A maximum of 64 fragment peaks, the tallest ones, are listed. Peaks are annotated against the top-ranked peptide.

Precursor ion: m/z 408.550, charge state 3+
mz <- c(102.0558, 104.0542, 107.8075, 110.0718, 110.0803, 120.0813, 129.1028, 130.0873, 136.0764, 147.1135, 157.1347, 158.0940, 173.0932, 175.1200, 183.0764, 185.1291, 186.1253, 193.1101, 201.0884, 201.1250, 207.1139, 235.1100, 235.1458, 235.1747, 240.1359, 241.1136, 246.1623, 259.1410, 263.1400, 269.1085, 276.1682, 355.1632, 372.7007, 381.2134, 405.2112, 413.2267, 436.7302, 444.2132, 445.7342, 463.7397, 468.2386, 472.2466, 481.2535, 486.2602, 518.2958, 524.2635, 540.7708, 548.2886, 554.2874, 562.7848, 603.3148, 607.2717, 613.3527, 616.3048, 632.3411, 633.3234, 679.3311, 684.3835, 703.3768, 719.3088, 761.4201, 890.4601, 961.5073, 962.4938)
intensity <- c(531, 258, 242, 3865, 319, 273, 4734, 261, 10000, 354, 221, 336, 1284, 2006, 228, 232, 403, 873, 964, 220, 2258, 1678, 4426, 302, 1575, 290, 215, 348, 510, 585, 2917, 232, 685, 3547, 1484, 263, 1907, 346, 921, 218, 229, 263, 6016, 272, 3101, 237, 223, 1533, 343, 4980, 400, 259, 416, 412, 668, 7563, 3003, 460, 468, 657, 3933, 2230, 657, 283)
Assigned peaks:
102.0558,immonium E
136.0764,immonium Y
158.0940,y1-NH3
173.0932,int. AE-CO
175.1200,y1
183.0764,int. AE-H2O
201.0884,int. AE
207.1139,int. YA-CO
235.1100,int. YA
235.1458,a2
259.1410,y2-NH3
263.1400,b2
276.1682,y2
372.7007,y6-NH3²⁺
381.2134,y6²⁺
405.2112,y3
436.7302,y7-H2O²⁺
444.2132,int. AEKD
445.7342,y7²⁺
472.2466,y8-H2O²⁺
481.2535,y8²⁺
486.2602,int. EKDI
518.2958,y4
562.7848,y9²⁺
633.3234,y5
761.4201,y6
890.4601,y7
961.5073,y8
Best candidate: VYAEKDIETR, 99%
Modifications: none
Calculated mass: 1222.6194 Da
Backbone bonds with an ion: 9 of 9
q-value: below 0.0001
Protein match: ATP-dependent zinc metalloprotease FtsH (ftsH, A0A4P6HID3)
Location: 150-159
Neutral mass: 1222.628 Da
Order not shown by the fragments: none

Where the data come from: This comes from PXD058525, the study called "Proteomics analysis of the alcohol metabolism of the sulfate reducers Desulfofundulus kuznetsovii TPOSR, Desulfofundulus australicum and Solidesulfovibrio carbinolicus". Digestion was done with trypsin. Instrument: Orbitrap Exploris 480; fragmentation: HCD.